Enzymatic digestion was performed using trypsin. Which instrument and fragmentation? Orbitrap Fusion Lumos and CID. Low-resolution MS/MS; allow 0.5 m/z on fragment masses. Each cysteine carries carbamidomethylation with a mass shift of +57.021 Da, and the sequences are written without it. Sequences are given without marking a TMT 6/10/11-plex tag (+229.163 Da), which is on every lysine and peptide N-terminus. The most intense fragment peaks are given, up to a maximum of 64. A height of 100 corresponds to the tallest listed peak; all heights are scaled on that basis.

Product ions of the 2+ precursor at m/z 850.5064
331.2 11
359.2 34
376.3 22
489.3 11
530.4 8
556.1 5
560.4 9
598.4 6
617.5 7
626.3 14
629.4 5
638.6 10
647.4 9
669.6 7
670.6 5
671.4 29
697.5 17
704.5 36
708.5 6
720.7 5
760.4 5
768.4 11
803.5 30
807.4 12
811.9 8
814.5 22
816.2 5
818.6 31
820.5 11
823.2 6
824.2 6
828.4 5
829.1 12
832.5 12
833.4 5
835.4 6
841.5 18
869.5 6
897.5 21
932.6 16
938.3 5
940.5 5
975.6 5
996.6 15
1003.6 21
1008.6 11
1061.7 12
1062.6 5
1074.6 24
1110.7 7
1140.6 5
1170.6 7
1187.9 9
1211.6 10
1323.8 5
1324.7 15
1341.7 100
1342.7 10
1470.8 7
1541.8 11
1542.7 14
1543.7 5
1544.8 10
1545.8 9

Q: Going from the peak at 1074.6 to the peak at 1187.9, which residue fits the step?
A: The two peaks differ by 113.3; this matches leucine or isoleucine (L/I), residue mass 113.1.

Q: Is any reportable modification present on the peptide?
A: None to report.

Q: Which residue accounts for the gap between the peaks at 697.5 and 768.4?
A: Gap: 70.9 | Match: alanine (A) | Residue mass: 71.0

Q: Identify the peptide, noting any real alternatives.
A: {"EPGLAAEVGSALK": "99%"}

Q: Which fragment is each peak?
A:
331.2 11 a1
359.2 34 b1
376.3 22 y1
489.3 11 y2
530.4 8 unassigned
556.1 5 unassigned
560.4 9 y3
598.4 6 a4
617.5 7 unassigned
626.3 14 b4
629.4 5 y4-H2O
638.6 10 unassigned
647.4 9 y4
669.6 7 unassigned
670.6 5 unassigned
671.4 29 y12++
697.5 17 b5
704.5 36 y5
708.5 6 unassigned
720.7 5 unassigned
760.4 5 unassigned
768.4 11 b6
803.5 30 y6
807.4 12 unassigned
811.9 8 unassigned
814.5 22 unassigned
816.2 5 unassigned
818.6 31 unassigned
820.5 11 unassigned
823.2 6 unassigned
824.2 6 unassigned
828.4 5 unassigned
829.1 12 unassigned
832.5 12 unassigned
833.4 5 unassigned
835.4 6 unassigned
841.5 18 p-H2O++
869.5 6 a7
897.5 21 b7
932.6 16 y7
938.3 5 unassigned
940.5 5 unassigned
975.6 5 unassigned
996.6 15 b8
1003.6 21 y8
1008.6 11 unassigned
1061.7 12 unassigned
1062.6 5 unassigned
1074.6 24 y9
1110.7 7 unassigned
1140.6 5 b10
1170.6 7 unassigned
1187.9 9 y10
1211.6 10 b11
1323.8 5 y12-H2O
1324.7 15 b12
1341.7 100 y12
1342.7 10 y12 13C
1470.8 7 unassigned
1541.8 11 unassigned
1542.7 14 unassigned
1543.7 5 unassigned
1544.8 10 unassigned
1545.8 9 unassigned

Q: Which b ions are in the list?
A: b1, b4, b5, b6, b7, b8, b10, b11 and b12.

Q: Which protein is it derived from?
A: Paraneoplastic antigen-like protein 8A (PNMA8A, Q86V59), residues 199 to 211.